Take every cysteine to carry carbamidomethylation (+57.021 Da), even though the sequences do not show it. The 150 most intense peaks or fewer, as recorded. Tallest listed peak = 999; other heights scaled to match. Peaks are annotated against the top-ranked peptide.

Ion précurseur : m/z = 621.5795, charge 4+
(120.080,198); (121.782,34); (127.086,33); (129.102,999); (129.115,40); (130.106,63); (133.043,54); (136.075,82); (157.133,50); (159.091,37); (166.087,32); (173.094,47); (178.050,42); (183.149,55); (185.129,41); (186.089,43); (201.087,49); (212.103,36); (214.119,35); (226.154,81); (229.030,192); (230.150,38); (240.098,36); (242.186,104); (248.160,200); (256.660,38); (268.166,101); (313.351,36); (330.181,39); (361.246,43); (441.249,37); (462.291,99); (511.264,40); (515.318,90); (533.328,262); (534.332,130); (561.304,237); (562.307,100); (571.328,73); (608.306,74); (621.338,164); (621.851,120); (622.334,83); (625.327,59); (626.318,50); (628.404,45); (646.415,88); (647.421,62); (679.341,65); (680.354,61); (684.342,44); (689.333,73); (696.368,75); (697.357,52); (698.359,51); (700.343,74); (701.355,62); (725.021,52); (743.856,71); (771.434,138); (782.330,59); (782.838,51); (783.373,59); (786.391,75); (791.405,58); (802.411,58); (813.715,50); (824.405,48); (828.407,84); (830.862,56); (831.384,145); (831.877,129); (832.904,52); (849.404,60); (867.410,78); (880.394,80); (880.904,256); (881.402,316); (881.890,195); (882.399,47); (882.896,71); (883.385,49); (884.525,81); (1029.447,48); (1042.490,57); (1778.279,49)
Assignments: y5+ at 571.328 | y12++ at 700.343 | y13++ at 743.856 | b2+ at 230.150 | b5+ at 561.304 | b7+ at 771.434 | b8+ at 884.525 | y2-NH3+ at 201.087 | imm. F at 120.080 | b5+ iso1 at 562.307
Putative peptide: KTSPFPILLSFENHVDSPKQQA, 0.90
Formula: C113H175N29O34
Calculated monoisotopic mass: 2482.2856 Da
Precursor error: +1.3 ppm
Matched intensity: 14%
Cleavages seen: 7 of 21
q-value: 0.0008
Organism: Homo sapiens
Measured neutral mass: 2482.289 Da

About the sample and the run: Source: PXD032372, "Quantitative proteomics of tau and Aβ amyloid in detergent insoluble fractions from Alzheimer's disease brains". The biological material was derived from Homo sapiens. The sample: material: frontal cortex; clinical group: Alzheimer's disease. Protease used: Lys-N. The instrument in this experiment was Orbitrap Eclipse; ions were fragmented by HCD.